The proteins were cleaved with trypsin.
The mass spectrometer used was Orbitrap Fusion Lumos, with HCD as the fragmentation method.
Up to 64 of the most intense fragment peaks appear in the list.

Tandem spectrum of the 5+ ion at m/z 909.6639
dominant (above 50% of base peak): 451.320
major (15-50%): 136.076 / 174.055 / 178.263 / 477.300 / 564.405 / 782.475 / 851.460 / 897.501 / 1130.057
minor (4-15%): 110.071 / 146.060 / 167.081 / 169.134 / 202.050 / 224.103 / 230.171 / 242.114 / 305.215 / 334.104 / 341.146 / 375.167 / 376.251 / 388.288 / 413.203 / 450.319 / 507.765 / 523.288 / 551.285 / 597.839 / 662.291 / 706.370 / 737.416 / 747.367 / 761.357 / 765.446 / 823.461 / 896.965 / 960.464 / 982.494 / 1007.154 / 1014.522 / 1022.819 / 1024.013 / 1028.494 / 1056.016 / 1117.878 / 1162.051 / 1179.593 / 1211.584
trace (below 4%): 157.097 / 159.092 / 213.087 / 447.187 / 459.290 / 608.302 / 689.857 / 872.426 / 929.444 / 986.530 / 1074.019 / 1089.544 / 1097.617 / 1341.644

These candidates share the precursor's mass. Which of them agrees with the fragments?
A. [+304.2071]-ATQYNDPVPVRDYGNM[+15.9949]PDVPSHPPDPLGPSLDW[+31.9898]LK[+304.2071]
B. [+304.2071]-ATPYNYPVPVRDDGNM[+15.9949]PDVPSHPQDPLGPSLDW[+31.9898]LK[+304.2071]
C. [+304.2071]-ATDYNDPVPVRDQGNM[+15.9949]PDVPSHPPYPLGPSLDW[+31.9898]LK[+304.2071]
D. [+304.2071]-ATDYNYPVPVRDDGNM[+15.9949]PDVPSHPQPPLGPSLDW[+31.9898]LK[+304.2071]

Option B.

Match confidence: 0.90
Fragment ions:
| m/z | ion |
|---|---|
| 451.320 | y1 |
| 564.405 | y2 |
| 782.475 | y3 |
| 897.501 | y4 |
| 1097.617 | y6 |
| 597.839 | y7++ |
| 376.251 | b1 |
| 477.300 | b2 |
| 737.416 | b4 |
| 851.460 | b5 |
| 1014.522 | b6 |
| 896.965 | b13++ |
| 982.494 | b15++ |
| 1056.016 | b16++ |
| 1162.051 | b18++ |
| 1211.584 | b19++ |
| 1028.494 | b25+++ |
| 765.446 | y3-NH3 |
| 459.290 | b2-H2O |
| 823.461 | a5 |
| 986.530 | a6 |
| 213.087 | PD internal |
| 224.103 | GPS-H2O internal |
| 242.114 | GPS internal |
| 334.104 | DW[+31.9898] internal |
| 341.146 | PQD internal |
| 375.167 | PYN internal |
| 413.203 | PSLD internal |
| 447.187 | LDW[+31.9898] internal |
| 551.285 | PQDPL internal |
| 608.302 | PQDPLG internal |
| 662.291 | PSHPQD internal |
| 110.071 | imm. H |
| 136.076 | imm. Y |
| 159.092 | imm. W |
| 305.215 | whole tag |